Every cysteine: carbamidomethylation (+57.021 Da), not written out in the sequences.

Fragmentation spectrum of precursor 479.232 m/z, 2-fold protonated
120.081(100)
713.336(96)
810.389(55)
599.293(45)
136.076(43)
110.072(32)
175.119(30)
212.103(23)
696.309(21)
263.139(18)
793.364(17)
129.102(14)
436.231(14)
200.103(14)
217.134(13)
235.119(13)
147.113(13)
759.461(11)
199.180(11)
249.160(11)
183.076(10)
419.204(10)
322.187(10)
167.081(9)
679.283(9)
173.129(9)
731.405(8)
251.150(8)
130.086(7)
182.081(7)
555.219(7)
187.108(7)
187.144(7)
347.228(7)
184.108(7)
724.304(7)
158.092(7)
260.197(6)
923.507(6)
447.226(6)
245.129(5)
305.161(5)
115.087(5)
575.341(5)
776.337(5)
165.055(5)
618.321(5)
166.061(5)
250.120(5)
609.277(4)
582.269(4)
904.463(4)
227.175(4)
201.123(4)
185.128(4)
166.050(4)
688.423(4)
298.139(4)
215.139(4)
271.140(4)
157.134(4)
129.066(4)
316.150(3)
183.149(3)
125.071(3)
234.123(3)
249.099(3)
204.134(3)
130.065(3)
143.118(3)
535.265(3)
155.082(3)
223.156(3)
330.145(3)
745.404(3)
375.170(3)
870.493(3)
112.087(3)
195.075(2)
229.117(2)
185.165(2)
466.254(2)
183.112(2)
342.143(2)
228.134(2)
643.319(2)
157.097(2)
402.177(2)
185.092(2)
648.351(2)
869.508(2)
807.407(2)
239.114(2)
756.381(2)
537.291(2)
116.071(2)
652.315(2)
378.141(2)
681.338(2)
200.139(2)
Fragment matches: 175.119 y1, 322.187 y2, 436.231 y3, 599.293 y4, 713.336 y5, 810.389 y6, 245.129 b2, 158.092 y1-NH3, 305.161 y2-NH3, 419.204 y3-NH3, 582.269 y4-NH3, 696.309 y5-NH3, 793.364 y6-NH3, 342.143 b3-NH3, 217.134 a2, 184.108 internal PN-CO, 212.103 internal PN, 112.087 R-NH3 immonium, 120.081 F immonium, 136.076 Y immonium
Top candidate: FPNYNFR, almost certain
Modifications: none; Elemental formula: C46H60N12O11; Bonds covered: 6 of 6; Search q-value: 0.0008; Order not fixed by the main ion series: none

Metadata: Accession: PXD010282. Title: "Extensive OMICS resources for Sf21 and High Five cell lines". Species listed for the study: Spodoptera frugiperda and Trichoplusia ni. Protein digestion was performed with trypsin. Multiply charged fragments may be listed at their singly charged m/z, since the data were charge-deconvoluted.